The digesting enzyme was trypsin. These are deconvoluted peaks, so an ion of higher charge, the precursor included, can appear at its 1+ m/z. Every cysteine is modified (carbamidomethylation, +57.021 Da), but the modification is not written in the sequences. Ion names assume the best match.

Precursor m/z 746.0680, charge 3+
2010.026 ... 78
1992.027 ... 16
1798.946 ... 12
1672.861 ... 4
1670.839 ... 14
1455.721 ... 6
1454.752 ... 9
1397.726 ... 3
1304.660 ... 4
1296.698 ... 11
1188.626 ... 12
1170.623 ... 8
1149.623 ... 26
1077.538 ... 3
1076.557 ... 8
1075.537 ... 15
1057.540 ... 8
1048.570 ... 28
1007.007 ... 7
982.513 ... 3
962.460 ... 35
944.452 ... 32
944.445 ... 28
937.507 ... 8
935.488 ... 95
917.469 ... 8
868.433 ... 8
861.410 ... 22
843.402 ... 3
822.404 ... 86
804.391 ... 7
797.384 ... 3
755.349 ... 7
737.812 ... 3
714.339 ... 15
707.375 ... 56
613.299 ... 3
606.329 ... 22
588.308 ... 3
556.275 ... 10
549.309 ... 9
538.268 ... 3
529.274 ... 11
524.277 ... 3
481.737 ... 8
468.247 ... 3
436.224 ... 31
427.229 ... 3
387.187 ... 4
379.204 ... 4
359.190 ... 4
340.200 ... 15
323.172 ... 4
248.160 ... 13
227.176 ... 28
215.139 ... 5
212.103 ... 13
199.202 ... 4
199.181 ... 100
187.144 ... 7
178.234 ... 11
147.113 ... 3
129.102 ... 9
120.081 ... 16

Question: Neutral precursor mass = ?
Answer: 2235.182 Da, found by subtracting 1.00728 from the m/z and multiplying the difference by 3.

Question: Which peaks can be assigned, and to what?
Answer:
mz,ion
147.113,y1 +K
248.160,y2 +T
379.204,y3 +M
436.224,y4 +G
549.309,y5 +I
606.329,y6 +G
707.375,y7 +T
822.404,y8 +D
935.488,y9 +I
468.247,y9^2
1048.570,y10 +I
1149.623,y11 +T
1296.698,y12 +F
1397.726,y13 +T
1454.752,y14 +G
1670.839,y16 +SE
1798.946,y17 +K
2010.026,y19 +PN
227.176,b2 +II
1188.626,b11
129.102,y1-H2O
804.391,y8-H2O
917.469,y9-H2O
1992.027,y19-H2O
1170.623,b11-H2O
199.181,a2
187.144,internal-TI-CO
212.103,internal-PN
215.139,internal-TI
340.200,internal-PNK
387.187,internal-IDTG
427.229,internal-PNKS
556.275,internal-PNKSE
613.299,internal-PNKSEG
120.081,imm(F)

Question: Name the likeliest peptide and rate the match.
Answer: IIPNKSEGTFTIIDTGIGMTK (confidence 0.99)

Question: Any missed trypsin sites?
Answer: 1 missed, following K5.

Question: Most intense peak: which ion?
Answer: Identity of m/z 199.181: a2 - the first 2 residues (II), charge 1+, minus CO.